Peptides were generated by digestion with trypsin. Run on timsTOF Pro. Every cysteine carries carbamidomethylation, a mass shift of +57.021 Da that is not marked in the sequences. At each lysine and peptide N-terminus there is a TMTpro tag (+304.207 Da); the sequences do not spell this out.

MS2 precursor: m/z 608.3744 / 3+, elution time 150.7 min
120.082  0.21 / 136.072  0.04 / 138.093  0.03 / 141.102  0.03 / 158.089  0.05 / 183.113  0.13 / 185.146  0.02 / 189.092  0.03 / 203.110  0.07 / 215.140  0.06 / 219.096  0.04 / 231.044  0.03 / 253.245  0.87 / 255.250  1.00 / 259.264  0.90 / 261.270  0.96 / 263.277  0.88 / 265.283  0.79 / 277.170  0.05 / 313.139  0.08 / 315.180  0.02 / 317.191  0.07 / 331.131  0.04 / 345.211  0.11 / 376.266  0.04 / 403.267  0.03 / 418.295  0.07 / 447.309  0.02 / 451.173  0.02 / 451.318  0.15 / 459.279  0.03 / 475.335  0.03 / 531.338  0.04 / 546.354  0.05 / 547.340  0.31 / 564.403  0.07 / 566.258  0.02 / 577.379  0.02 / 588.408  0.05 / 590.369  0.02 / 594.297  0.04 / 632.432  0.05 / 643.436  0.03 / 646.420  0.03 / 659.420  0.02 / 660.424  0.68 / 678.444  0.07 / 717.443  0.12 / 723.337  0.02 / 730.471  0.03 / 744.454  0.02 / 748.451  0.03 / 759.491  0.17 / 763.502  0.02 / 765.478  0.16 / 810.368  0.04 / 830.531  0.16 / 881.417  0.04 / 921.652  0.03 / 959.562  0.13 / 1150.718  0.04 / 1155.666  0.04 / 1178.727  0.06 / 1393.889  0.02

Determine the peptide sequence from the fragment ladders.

Precursor record: m/z 608.3744 | charge 3+ | neutral mass 1822.101 Da.

y series, C-terminal end first, starting from the mass of water plus a proton (19.018):
y1 451.318: +432.300 = K(+304.21)
y2 564.403: +113.085 = L/I
y3 678.444: +114.041 = N
y4 765.478: +87.034 = S
From the last y ion to the intact peptide (MH+): 1057.63 = residues not identified by this step

b ladder, read from the N-terminal end, beginning with a proton (1.007):
b1 418.295: +417.288 = L/I with the terminal +304.21
b2 547.340: +129.045 = E
b3 660.424: +113.084 = L/I
b4 759.491: +99.067 = V
b5 830.531: +71.040 = A
b6 959.562: +129.031 = E

b 959.562 plus y 765.478 differs from the neutral mass plus two protons by 99.08 = V

The match is the peptide LELVAEVSNLK. Its calculated mass is 1822.106 Da. Note that the steps do not separate L from I.

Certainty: confident
Ion assignments:
418.295	b1
451.318	y1
547.340	b2
564.403	y2
632.432	a3
660.424	b3
678.444	y3
748.451	y4-NH3
759.491	b4
765.478	y4
830.531	b5
959.562	b6